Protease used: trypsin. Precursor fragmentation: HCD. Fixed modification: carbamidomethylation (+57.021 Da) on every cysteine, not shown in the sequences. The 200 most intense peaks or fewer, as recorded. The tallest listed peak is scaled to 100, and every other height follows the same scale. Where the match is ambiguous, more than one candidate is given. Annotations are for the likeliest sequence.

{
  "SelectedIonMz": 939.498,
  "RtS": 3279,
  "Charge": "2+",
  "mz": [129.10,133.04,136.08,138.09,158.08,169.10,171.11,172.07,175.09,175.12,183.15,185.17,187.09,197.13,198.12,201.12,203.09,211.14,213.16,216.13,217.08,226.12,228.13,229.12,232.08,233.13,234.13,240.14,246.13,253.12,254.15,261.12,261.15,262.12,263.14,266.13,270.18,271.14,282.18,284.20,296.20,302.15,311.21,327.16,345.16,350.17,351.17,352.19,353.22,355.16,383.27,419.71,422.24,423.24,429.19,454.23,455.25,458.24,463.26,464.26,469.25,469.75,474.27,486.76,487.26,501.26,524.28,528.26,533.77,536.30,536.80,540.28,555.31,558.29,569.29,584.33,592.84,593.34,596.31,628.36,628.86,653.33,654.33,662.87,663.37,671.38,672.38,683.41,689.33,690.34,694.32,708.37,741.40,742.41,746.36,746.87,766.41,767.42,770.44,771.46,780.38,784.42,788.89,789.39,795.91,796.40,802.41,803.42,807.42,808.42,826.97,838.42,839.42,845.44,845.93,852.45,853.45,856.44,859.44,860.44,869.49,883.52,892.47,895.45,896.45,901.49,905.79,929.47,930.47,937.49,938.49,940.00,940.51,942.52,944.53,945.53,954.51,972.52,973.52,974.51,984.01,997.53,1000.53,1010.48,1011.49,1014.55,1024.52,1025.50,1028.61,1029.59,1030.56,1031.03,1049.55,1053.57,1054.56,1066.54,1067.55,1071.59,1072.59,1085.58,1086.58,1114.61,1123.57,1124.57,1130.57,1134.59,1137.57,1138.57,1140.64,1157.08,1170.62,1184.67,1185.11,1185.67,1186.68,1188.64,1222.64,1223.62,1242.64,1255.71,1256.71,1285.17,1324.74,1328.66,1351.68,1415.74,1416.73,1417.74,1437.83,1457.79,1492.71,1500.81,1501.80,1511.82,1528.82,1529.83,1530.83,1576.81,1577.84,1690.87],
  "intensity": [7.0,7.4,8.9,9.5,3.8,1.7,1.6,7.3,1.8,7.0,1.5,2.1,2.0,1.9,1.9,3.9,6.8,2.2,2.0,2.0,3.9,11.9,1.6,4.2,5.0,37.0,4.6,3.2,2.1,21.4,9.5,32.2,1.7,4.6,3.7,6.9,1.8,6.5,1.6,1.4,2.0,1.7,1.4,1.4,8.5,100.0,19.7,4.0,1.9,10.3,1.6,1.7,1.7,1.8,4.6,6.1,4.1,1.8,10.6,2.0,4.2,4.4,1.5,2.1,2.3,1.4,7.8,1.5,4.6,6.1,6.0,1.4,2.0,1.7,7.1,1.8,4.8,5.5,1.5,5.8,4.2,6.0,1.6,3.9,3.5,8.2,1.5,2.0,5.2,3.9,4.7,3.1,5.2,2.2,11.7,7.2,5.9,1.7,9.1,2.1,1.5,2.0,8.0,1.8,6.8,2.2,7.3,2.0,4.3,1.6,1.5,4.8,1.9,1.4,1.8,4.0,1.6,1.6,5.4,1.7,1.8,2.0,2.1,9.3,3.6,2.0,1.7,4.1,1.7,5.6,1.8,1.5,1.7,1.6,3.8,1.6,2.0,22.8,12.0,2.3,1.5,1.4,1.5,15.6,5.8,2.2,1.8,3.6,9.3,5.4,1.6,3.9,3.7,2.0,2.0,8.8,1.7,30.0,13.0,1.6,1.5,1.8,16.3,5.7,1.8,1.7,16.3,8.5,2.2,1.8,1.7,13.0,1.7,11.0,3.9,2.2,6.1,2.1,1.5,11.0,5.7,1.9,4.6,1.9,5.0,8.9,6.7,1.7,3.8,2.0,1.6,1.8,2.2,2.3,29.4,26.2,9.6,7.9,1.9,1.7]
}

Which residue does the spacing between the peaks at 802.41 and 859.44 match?
The spacing comes out at 57.03. That corresponds to glycine (G), residue mass 57.02.

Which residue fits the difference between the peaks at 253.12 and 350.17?
The spacing of 97.05 matches proline (P), whose residue mass is 97.05.

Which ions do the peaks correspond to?
mz,ion
253.12,y2
350.17,y3
463.26,y4
694.32,y6
807.42,y7
203.09,b2
302.15,b3
689.33,b7
802.41,b8
859.44,b9
972.52,b10
486.76,b10^2
1071.59,b11
536.30,b11^2
1184.67,b12
592.84,b12^2
1255.71,b13
628.36,b13^2
1415.74,b14
708.37,b14^2
1528.82,b15
954.51,b10-H2O
1053.57,b11-H2O
1054.56,b11-NH3
175.09,a2
944.53,a10
171.11,int(LG)
183.15,int(LP-CO)
185.17,int(LV-CO)
198.12,int(SK-H2O)
201.12,int(DL-CO)
211.14,int(LP)
213.16,int(LV)
216.13,int(SK)
229.12,int(DL)
232.08,int(AC)
233.13,int(PY-CO)
261.12,int(PY)
270.18,int(GLV)
284.20,int(LGL)
345.16,int(IAC)
383.27,int(LGLV)
458.24,int(IACL)
133.04,C(cam) immonium
136.08,Y immonium
234.13,int(PY-CO) iso1
262.12,int(PY) iso1
351.17,y3 iso1
464.26,y4 iso1
536.80,b11^2 iso1
593.34,b12^2 iso1
628.86,b13^2 iso1
803.42,b8 iso1
808.42,y7 iso1
860.44,b9 iso1
945.53,a10 iso1
973.52,b10 iso1
1072.59,b11 iso1
1185.67,b12 iso1
1186.68,b12 iso2
1256.71,b13 iso1
1416.73,b14 iso1
1417.74,b14 iso2
1529.83,b15 iso1
1530.83,b15 iso2

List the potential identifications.
AMVSKGDLGLVIACLPYA
Conf.: high
Runners-up: none close

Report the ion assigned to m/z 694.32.
m/z 694.32 is due to y6, that is, the last 6 residues (ACLPYA), charge 1+.